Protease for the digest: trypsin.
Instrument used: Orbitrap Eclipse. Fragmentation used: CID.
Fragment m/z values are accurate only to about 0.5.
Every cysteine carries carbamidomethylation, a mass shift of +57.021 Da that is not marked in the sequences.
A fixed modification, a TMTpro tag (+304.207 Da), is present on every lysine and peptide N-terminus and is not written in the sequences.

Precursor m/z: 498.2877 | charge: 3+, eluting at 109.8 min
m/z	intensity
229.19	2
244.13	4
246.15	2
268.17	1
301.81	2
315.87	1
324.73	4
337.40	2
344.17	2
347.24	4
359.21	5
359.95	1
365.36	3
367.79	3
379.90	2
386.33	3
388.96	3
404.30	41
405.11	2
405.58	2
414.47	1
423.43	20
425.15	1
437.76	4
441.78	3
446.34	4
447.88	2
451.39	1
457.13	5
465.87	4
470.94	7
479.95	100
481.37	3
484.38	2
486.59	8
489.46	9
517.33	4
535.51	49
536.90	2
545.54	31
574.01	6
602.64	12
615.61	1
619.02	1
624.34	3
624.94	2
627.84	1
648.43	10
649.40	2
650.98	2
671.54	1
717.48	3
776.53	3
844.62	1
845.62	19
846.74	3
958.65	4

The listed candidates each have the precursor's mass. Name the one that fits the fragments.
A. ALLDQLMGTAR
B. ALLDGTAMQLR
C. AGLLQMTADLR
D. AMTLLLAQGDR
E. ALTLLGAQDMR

A; ALLDQLMGTAR.

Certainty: 99%
Explained peaks: 229.19 y2-NH3 | 246.15 y2 | 324.73 y6^2+ | 347.24 y3 | 386.33 y4-H2O | 388.96 y7^2+ | 404.30 y4 | 405.11 y4 isotope | 423.43 b5^2+ | 446.34 y8^2+ | 470.94 b6-H2O^2+ | 479.95 b6^2+ | 489.46 b2 | 517.33 y5-H2O | 535.51 y5 | 545.54 b7^2+ | 574.01 b8^2+ | 602.64 b3 | 648.43 y6 | 649.40 y6 isotope | 650.98 b10-H2O^2+ | 717.48 b4 | 776.53 y7 | 845.62 b5 | 846.74 b5 isotope | 958.65 b6